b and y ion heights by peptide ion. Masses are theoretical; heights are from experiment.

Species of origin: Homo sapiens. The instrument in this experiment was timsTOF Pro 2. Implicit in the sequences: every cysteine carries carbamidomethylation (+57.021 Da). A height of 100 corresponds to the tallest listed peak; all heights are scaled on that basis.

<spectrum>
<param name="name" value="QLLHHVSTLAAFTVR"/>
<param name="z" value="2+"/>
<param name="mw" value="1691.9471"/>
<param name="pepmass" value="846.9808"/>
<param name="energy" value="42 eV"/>
<peakList>
  <ion mz="492.293" intensity="80" ion="b4"/>
  <ion mz="522.303" intensity="45" ion="y4"/>
  <ion mz="593.341" intensity="57" ion="y5"/>
  <ion mz="629.352" intensity="100" ion="b5"/>
  <ion mz="728.420" intensity="26" ion="b6"/>
  <ion mz="815.452" intensity="37" ion="b7"/>
  <ion mz="878.509" intensity="51" ion="y8"/>
  <ion mz="965.541" intensity="44" ion="y9"/>
  <ion mz="1029.584" intensity="54" ion="b9"/>
  <ion mz="1064.610" intensity="42" ion="y10"/>
  <ion mz="1201.669" intensity="31" ion="y11"/>
  <ion mz="1338.728" intensity="45" ion="y12"/>
</peakList>
</spectrum>

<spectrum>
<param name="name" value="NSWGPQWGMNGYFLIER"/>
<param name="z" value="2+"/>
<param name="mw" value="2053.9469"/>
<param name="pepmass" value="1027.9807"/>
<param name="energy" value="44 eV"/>
<peakList>
  <ion mz="304.162" intensity="75" ion="y2"/>
  <ion mz="388.162" intensity="34" ion="b3"/>
  <ion mz="417.246" intensity="67" ion="y3"/>
  <ion mz="670.294" intensity="59" ion="b6"/>
  <ion mz="677.398" intensity="76" ion="y5"/>
  <ion mz="856.374" intensity="100" ion="b7"/>
  <ion mz="897.483" intensity="41" ion="y7"/>
  <ion mz="913.395" intensity="92" ion="b8"/>
  <ion mz="1011.526" intensity="13" ion="y8"/>
  <ion mz="1044.436" intensity="39" ion="b9"/>
  <ion mz="1142.566" intensity="64" ion="y9"/>
  <ion mz="1199.588" intensity="63" ion="y10"/>
  <ion mz="1378.563" intensity="35" ion="b12"/>
  <ion mz="1385.667" intensity="23" ion="y11"/>
  <ion mz="1513.726" intensity="56" ion="y12"/>
  <ion mz="1610.778" intensity="30" ion="y13"/>
</peakList>
</spectrum>

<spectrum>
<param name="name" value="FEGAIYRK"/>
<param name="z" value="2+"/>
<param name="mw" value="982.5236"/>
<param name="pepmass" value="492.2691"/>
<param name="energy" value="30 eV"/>
<peakList>
  <ion mz="277.118" intensity="44" ion="b2"/>
  <ion mz="334.140" intensity="23" ion="b3"/>
  <ion mz="405.177" intensity="19" ion="b4"/>
  <ion mz="466.277" intensity="77" ion="y3"/>
  <ion mz="579.361" intensity="31" ion="y4"/>
  <ion mz="650.398" intensity="38" ion="y5"/>
  <ion mz="707.420" intensity="100" ion="y6"/>
  <ion mz="836.462" intensity="58" ion="y7"/>
</peakList>
</spectrum>

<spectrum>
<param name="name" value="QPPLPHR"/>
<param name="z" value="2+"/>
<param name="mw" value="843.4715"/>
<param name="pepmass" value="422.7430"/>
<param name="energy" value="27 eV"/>
<peakList>
  <ion mz="409.231" intensity="61" ion="y3"/>
  <ion mz="436.255" intensity="30" ion="b4"/>
  <ion mz="522.315" intensity="18" ion="y4"/>
  <ion mz="619.367" intensity="100" ion="y5"/>
  <ion mz="716.420" intensity="28" ion="y6"/>
</peakList>
</spectrum>

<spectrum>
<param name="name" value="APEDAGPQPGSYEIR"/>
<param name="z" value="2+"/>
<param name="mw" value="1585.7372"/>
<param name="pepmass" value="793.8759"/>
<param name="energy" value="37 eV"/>
<peakList>
  <ion mz="413.167" intensity="69" ion="b4"/>
  <ion mz="484.204" intensity="58" ion="b5"/>
  <ion mz="541.225" intensity="52" ion="b6"/>
  <ion mz="580.309" intensity="73" ion="y4"/>
  <ion mz="638.278" intensity="91" ion="b7"/>
  <ion mz="724.362" intensity="100" ion="y6"/>
  <ion mz="766.337" intensity="51" ion="b8"/>
  <ion mz="821.415" intensity="62" ion="y7"/>
  <ion mz="1007.443" intensity="38" ion="b11"/>
  <ion mz="1046.526" intensity="66" ion="y9"/>
  <ion mz="1103.548" intensity="66" ion="y10"/>
  <ion mz="1174.585" intensity="60" ion="y11"/>
  <ion mz="1289.612" intensity="61" ion="y12"/>
  <ion mz="1299.549" intensity="63" ion="b13"/>
</peakList>
</spectrum>

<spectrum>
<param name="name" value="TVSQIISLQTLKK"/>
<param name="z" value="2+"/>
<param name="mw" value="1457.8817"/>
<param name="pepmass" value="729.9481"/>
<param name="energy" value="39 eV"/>
<peakList>
  <ion mz="288.155" intensity="25" ion="b3"/>
  <ion mz="416.214" intensity="65" ion="b4"/>
  <ion mz="489.340" intensity="61" ion="y4"/>
  <ion mz="529.298" intensity="83" ion="b5"/>
  <ion mz="617.398" intensity="63" ion="y5"/>
  <ion mz="642.382" intensity="54" ion="b6"/>
  <ion mz="729.414" intensity="40" ion="b7"/>
  <ion mz="730.482" intensity="26" ion="y6"/>
  <ion mz="817.514" intensity="90" ion="y7"/>
  <ion mz="842.498" intensity="28" ion="b8"/>
  <ion mz="930.598" intensity="100" ion="y8"/>
  <ion mz="1043.682" intensity="57" ion="y9"/>
  <ion mz="1071.604" intensity="31" ion="b10"/>
  <ion mz="1171.741" intensity="42" ion="y10"/>
  <ion mz="1258.773" intensity="75" ion="y11"/>
</peakList>
</spectrum>

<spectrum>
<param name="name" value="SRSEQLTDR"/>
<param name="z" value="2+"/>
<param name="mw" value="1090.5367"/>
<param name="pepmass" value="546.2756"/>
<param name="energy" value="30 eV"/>
<peakList>
  <ion mz="290.146" intensity="5" ion="y2"/>
  <ion mz="460.215" intensity="47" ion="b4"/>
  <ion mz="588.274" intensity="100" ion="b5"/>
  <ion mz="632.336" intensity="74" ion="y5"/>
  <ion mz="701.358" intensity="41" ion="b6"/>
  <ion mz="761.379" intensity="33" ion="y6"/>
  <ion mz="848.411" intensity="74" ion="y7"/>
  <ion mz="917.432" intensity="73" ion="b8"/>
</peakList>
</spectrum>

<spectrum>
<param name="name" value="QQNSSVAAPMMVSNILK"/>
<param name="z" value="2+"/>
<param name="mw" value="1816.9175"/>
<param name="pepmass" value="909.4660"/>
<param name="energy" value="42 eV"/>
<peakList>
  <ion mz="260.197" intensity="55" ion="y2"/>
  <ion mz="371.167" intensity="66" ion="b3"/>
  <ion mz="487.324" intensity="47" ion="y4"/>
  <ion mz="644.300" intensity="60" ion="b6"/>
  <ion mz="715.337" intensity="49" ion="b7"/>
  <ion mz="786.374" intensity="100" ion="b8"/>
  <ion mz="1014.467" intensity="60" ion="b10"/>
  <ion mz="1032.558" intensity="45" ion="y9"/>
  <ion mz="1103.595" intensity="49" ion="y10"/>
  <ion mz="1174.632" intensity="53" ion="y11"/>
  <ion mz="1244.576" intensity="46" ion="b12"/>
  <ion mz="1273.701" intensity="27" ion="y12"/>
  <ion mz="1360.733" intensity="6" ion="y13"/>
  <ion mz="1447.765" intensity="43" ion="y14"/>
</peakList>
</spectrum>